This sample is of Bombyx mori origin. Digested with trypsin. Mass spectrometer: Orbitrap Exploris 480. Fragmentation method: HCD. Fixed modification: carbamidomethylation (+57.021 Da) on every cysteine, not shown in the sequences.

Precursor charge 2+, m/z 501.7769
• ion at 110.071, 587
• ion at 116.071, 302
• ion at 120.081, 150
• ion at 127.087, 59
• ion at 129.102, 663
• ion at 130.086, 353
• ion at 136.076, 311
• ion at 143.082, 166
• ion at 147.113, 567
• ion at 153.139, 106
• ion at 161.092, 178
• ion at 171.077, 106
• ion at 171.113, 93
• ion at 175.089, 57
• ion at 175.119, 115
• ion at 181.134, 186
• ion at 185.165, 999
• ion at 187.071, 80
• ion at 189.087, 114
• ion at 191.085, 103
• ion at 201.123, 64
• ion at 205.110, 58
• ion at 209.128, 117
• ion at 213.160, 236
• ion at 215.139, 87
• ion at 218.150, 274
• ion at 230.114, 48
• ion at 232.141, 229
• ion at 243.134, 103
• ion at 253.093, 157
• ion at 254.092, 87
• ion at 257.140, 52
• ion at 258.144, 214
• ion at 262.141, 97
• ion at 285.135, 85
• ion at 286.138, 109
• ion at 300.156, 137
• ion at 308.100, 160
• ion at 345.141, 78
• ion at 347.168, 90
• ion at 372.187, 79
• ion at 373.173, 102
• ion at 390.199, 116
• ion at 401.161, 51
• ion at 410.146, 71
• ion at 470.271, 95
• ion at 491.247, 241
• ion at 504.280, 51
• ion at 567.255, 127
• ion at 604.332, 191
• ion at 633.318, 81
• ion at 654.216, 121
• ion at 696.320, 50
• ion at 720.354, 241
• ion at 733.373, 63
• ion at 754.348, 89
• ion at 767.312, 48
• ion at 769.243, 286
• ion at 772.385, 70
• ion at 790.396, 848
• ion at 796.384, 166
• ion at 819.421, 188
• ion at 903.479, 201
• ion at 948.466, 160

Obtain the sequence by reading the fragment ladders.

The neutral mass is 1001.539 Da for the 2+ precursor at m/z 501.7769.

From a start of water plus a proton (19.018), the y ions read from the C-terminal end:
y1 147.113: +128.095 = K
y2 262.141: +115.028 = D
y3 390.199: +128.058 = Q
y4 491.247: +101.048 = T
y5 604.332: +113.085 = L/I
y6 733.373: +129.041 = E
y7 790.396: +57.023 = G
y8 903.479: +113.083 = L/I
The whole peptide (MH+) lies 99.07 above the last y ion, matching V

The assignment is VLGELTQDK, and calculation gives its mass as 1001.539 Da. The mass differences alone cannot distinguish L from I.

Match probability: 99%
Fragment ions: 129.102 y_1-H2O, 130.086 y_1-NH3, 147.113 y_1, 185.165 a_2, 213.160 b_2, 262.141 y_2, 300.156 int. LGE, 345.141 int. TQD, 372.187 y_3-H2O, 373.173 y_3-NH3, 390.199 y_3, 491.247 y_4, 604.332 y_5, 733.373 y_6, 772.385 y_7-H2O, 790.396 y_7, 903.479 y_8